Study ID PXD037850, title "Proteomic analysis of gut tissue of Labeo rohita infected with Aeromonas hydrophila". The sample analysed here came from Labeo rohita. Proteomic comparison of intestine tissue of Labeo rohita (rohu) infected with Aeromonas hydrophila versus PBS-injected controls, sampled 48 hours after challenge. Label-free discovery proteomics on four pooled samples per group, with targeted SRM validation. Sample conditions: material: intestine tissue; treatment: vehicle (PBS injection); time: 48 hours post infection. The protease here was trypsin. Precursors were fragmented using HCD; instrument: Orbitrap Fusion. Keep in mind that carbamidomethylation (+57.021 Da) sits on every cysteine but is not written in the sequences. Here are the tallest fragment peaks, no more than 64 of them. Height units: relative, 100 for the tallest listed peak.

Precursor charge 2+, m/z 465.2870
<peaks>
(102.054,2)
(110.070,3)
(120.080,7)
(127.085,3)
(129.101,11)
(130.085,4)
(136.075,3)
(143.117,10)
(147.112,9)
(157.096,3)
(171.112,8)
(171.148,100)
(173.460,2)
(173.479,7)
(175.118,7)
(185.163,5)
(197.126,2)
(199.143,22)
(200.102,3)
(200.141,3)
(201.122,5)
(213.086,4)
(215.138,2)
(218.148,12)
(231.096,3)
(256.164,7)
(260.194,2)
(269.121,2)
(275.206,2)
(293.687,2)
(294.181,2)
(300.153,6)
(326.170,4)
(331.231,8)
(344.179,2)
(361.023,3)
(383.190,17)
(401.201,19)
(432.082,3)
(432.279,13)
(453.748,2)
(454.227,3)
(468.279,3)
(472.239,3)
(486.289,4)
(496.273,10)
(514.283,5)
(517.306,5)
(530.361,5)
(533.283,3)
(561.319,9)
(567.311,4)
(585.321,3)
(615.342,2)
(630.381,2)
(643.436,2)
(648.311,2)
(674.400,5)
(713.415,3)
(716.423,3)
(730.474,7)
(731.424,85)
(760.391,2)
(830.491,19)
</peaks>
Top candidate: VVGLETIAK
Estimated probability: 0.99
Formula: C42H76N10O13
Theoretical neutral mass: 928.5593 Da
Share of listed intensity explained: 72%
Backbone bonds with an ion: 8 of 8
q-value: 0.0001
Protein: Myosin-11-like isoform X1 (ROHU_015601, A0A498NNZ3)
Species: Labeo rohita
Order taken from the database: none
Peaks accounted for: a2 171.148, y7 731.424, b2 199.143, GLET internal 401.201, y8 830.491, y4 432.279, y2 218.148, y1-18 129.101, GL-28 internal 143.117, y5 561.319, y1 147.112, y3 331.231, GL internal 171.112, b3 256.164, GLE internal 300.153, y2-17 201.122, y6 674.400, y1-17 130.085, LET-18 internal 326.170, ET-18 internal 213.086, VG internal 157.096, ET internal 231.096, y7-18 713.415, LET internal 344.179, TI-18 internal 197.126, TI internal 215.138, imm. E 102.054